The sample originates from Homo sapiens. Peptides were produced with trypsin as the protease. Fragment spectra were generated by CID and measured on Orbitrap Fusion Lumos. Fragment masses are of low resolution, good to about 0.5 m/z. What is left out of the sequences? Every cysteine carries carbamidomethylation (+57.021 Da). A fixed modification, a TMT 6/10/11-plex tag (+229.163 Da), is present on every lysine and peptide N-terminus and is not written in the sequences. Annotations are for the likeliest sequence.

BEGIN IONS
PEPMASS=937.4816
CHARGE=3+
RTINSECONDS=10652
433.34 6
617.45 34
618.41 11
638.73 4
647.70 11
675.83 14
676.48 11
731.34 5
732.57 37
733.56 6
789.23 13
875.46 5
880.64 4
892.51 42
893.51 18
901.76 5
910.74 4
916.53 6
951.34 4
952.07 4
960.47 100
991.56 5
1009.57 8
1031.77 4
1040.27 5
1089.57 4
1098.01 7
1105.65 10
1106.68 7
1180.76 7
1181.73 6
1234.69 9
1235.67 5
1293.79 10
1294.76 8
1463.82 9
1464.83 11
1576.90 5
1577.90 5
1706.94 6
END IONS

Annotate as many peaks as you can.
y2 433.34
y4 617.45
y6 892.51
y8 1105.65
y9 1234.69
b6 880.64
b7 1009.57
b10 1293.79
b10(2+) 647.70
b11(2+) 675.83
b12 1463.82
b13 1576.90
b13(2+) 789.23
b15(2+) 910.74
b16(2+) 960.47
b17(2+) 1040.27
y6-NH3 875.46
b4-H2O 676.48
y5 or b12(2+) 732.57
y4 iso1 618.41
y6 iso1 893.51
y8 iso1 1106.68
y9 iso1 1235.67
b10 iso1 1294.76
b13 iso1 1577.90

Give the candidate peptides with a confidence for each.
ISYTDAEGNLGLLENVCDPSGK
Estimated confidence: 0.99

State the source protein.
WD repeat and HMG-box DNA-binding protein 1 (WDHD1, O75717), residues 288 to 309.

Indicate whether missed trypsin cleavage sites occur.
No.